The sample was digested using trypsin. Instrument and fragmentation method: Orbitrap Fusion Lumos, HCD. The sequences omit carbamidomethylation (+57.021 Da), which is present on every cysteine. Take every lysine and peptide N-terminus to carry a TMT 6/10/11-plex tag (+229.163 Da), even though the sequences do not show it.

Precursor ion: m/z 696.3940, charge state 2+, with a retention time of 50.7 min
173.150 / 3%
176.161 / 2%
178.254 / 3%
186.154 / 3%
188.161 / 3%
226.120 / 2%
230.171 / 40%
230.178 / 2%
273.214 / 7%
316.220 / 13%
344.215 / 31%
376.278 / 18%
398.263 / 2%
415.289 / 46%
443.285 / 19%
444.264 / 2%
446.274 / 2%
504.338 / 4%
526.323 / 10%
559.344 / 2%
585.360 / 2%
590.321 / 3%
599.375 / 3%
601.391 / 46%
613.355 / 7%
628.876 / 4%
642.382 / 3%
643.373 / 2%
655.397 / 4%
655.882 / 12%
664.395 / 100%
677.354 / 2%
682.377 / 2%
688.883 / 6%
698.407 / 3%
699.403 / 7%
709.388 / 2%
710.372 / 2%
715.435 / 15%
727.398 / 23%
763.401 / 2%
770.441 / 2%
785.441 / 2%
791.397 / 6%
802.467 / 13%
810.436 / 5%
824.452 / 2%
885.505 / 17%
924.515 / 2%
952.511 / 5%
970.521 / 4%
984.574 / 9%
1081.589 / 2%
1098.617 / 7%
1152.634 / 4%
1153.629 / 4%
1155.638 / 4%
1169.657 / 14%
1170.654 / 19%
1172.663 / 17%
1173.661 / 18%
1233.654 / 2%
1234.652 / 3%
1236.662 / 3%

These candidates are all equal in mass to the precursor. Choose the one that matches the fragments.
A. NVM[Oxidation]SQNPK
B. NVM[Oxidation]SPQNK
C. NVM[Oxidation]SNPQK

NVM[Oxidation]SNPQK, labeled C.

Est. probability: 99%
Explained peaks:
- 230.171: cleaved tag
- 316.220: a1
- 344.215: b1
- 376.278: y1
- 415.289: a2
- 443.285: b2
- 504.338: y2
- 526.323: b3-CH4SO
- 590.321: b3
- 601.391: y3
- 613.355: b4-CH4SO
- 664.395: prec-CH4SO 2+
- 677.354: b4
- 698.407: y4-NH3
- 715.435: y4
- 727.398: b5-CH4SO
- 763.401: a5
- 785.441: y5-NH3
- 791.397: b5
- 802.467: y5
- 824.452: b6-CH4SO
- 885.505: y6-CH4SO
- 952.511: b7-CH4SO
- 984.574: y7-CH4SO